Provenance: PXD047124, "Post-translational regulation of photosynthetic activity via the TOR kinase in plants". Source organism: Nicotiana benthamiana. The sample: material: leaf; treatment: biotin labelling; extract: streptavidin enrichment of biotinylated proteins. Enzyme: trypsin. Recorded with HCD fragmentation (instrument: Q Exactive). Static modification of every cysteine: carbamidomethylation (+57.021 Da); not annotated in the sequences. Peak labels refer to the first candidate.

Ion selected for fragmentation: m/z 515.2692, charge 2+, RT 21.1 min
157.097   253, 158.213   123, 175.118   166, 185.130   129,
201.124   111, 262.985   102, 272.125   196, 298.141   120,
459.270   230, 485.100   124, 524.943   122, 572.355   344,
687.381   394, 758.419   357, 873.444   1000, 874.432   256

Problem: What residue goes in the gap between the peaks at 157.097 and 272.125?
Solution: The peaks are 115.028 apart, matching aspartate (D) with residue mass 115.027.

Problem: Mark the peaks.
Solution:
* 175.118 = y1 +R
* 459.270 = y4 +NGL
* 572.355 = y5 +I
* 687.381 = y6 +D
* 758.419 = y7 +A
* 873.444 = y8 +D
* 157.097 = b2 +GV
* 272.125 = b3 +D

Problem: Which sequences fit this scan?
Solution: GVDADINGLR (secure, 99%)

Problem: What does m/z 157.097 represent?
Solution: m/z 157.097 is due to b2, that is, the first 2 residues (GV), charge 1+.

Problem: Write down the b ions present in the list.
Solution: b2 and b3.

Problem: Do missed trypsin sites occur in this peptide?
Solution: Missed sites: 0.

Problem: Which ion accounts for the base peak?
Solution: Assignment for m/z 873.444: y8, i.e. the last 8 residues (DADINGLR), charge 1+.